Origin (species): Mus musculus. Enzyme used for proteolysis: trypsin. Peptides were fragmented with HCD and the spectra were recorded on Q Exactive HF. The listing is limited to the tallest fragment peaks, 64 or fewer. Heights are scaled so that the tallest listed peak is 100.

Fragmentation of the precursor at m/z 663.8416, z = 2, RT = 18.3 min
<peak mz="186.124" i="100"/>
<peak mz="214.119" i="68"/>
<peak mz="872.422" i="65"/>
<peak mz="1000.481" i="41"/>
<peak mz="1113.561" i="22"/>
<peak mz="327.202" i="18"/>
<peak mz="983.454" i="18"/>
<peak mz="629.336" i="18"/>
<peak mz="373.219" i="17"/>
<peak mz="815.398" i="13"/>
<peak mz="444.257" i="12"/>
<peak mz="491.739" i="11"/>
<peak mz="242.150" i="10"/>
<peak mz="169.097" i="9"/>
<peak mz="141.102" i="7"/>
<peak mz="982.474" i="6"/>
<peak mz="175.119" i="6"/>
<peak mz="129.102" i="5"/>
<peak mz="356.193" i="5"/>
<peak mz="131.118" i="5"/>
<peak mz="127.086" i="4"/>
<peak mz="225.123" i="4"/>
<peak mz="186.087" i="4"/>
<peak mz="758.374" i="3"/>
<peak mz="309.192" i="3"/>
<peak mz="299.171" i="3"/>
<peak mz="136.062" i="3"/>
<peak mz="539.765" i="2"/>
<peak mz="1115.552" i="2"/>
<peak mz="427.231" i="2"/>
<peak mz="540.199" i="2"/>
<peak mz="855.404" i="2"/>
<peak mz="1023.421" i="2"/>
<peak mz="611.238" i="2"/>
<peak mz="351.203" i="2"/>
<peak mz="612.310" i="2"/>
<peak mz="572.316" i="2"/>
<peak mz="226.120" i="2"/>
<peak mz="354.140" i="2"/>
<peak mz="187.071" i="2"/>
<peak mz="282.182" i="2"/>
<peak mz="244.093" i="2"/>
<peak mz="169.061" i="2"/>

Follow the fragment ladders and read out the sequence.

Converting the precursor at m/z 663.8416 (2+) to neutral mass gives 1325.669 Da.

In the y series, reading runs from the C-terminus and begins at water plus a proton (19.018):
y1 175.119: +156.101 = R
y3 373.219: +198.100 = possibly P + T (order not shown)
y4 444.257: +71.038 = A
y5 572.316: +128.059 = Q
y6 629.336: +57.020 = G
y7 758.374: +129.038 = E
y8 815.398: +57.024 = G
y9 872.422: +57.024 = G
y10 1000.481: +128.059 = Q
y11 1113.561: +113.080 = L/I
Remainder from the last y ion to MH+: 213.11 = possibly G + R, or N + V (order not shown)

b series, reading in from the N-terminus, initial value a proton (1.007):
b2 214.119: +213.112 = possibly G + R, or N + V (order not shown)
b3 327.202: +113.083 = L/I

Putting the steps together: {213.112}LQGGEGQA{198.100}R. This is not a full sequence. L stands for leucine or isoleucine, which have the same mass.

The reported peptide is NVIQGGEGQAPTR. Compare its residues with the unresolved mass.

213.112 Da is NV, whose residues add up to 213.111.
198.100 Da is PT, whose residues add up to 198.100.
Calculated mass 1325.669 Da; observed 1325.669 Da.

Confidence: very strong
Matched peaks: 186.124 a_2 | 214.119 b_2 | 872.422 y_9 | 1000.481 y_10 | 1113.561 y_11 | 327.202 b_3 | 983.454 y_10-NH3 | 629.336 y_6 | 373.219 y_3 | 815.398 y_8 | 444.257 y_4 | 491.739 y_10-H2O²⁺ | 242.150 int. IQ | 169.097 int. AP | 141.102 int. AP-CO | 982.474 y_10-H2O | 175.119 y_1 | 356.193 y_3-NH3 | 186.087 int. QG | 758.374 y_7 | 309.192 b_3-H2O | 299.171 int. IQG | 427.231 y_4-NH3 | 612.310 y_6-NH3 | 572.316 y_5 | 187.071 int. GE | 244.093 int. GGE | 169.061 int. GE-H2O